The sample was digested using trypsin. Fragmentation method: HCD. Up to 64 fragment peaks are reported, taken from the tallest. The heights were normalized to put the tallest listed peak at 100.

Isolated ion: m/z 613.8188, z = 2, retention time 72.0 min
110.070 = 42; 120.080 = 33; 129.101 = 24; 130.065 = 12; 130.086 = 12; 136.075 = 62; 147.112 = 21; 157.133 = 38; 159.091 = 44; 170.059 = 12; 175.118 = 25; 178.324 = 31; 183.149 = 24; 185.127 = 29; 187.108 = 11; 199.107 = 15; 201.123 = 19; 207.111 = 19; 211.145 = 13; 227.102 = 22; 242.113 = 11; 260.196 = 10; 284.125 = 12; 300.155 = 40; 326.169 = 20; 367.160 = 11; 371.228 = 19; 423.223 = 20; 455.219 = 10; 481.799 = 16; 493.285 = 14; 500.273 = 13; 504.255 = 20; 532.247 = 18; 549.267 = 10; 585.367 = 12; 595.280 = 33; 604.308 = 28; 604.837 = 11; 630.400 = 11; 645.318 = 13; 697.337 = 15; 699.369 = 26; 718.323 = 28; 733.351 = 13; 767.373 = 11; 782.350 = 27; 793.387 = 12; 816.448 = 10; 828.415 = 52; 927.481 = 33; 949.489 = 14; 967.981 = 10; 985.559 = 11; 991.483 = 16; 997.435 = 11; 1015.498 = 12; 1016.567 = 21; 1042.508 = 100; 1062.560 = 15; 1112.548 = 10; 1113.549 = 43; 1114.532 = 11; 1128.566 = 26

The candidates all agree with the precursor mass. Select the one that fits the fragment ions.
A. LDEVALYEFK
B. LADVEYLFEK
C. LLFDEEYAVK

Answer: B

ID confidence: 99%
Explained peaks: {"F immonium": 120.080, "y1-H2O": 129.101, "y1-NH3": 130.086, "Y immonium": 136.075, "y1": 147.112, "a2": 157.133, "b2": 185.127, "b3": 300.155, "y3": 423.223, "y5": 699.369, "y6": 828.415, "y7": 927.481, "y8": 1042.508, "y9": 1113.549}